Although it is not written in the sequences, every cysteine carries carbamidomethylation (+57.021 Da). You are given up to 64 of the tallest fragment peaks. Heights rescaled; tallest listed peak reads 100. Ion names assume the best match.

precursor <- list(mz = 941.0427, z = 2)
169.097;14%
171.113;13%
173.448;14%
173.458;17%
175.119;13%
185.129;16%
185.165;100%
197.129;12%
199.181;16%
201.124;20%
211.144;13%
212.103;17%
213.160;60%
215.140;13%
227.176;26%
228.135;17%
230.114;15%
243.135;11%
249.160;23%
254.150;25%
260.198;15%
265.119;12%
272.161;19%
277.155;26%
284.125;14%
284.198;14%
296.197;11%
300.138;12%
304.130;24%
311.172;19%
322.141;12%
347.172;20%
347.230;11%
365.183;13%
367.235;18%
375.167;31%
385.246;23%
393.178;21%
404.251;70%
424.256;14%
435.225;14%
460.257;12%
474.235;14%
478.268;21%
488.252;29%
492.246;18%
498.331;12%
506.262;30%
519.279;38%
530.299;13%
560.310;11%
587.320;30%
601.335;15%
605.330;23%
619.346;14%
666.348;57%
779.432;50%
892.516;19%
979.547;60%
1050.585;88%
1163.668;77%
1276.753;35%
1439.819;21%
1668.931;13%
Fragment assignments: 260.198 (y2); 347.230 (y3); 404.251 (y4); 519.279 (y5); 666.348 (y6); 779.432 (y7); 892.516 (y8); 979.547 (y9); 1050.585 (y10); 1163.668 (y11); 1276.753 (y12); 1439.819 (y13); 1668.931 (y16); 213.160 (b2); 284.198 (b3); 605.330 (b6); 424.256 (b5-H2O); 587.320 (b6-H2O); 185.165 (a2); 171.113 (int VA); 185.129 (int IA); 199.181 (int II-CO); 201.124 (int SI); 212.103 (int AGT-H2O); 227.176 (int II); 228.135 (int VAG); 230.114 (int AGT); 249.160 (int YI-CO); 254.150 (int IAS-H2O); 265.119 (int TY); 272.161 (int IAS); 277.155 (int YI); 304.130 (int GTY-H2O); 322.141 (int GTY); 385.246 (int IIAS); 393.178 (int AGTY); 435.225 (int GTYI)
Interpretation: IVAGTYIIASILFDGSIK
Match confidence: 98%
Competing matches: none
PTMs: none
Elemental formula: C89H145N19O25
Calculated monoisotopic mass: 1880.0659 Da
Error: +2.6 ppm
Matched intensity: 72%
Bond coverage: 14 of 17
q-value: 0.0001
From protein: UDP-N-acetylglucosamine 1-carboxyvinyltransferase (murA, Q8RIQ1)
Protein positions: 236-253
Order not fixed by the main ion series: I1-V2, G4-T5, I17-K18

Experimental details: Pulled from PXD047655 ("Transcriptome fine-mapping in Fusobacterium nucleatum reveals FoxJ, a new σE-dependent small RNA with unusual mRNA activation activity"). Derived from Fusobacterium nucleatum subsp. nucleatum ATCC 23726. The sample: strain: ATCC 23726; material: cells; genome: NZ_CP028109.1. The enzyme used for digestion was trypsin. For these measurements the instrument was Orbitrap Fusion and fragmentation was done by HCD.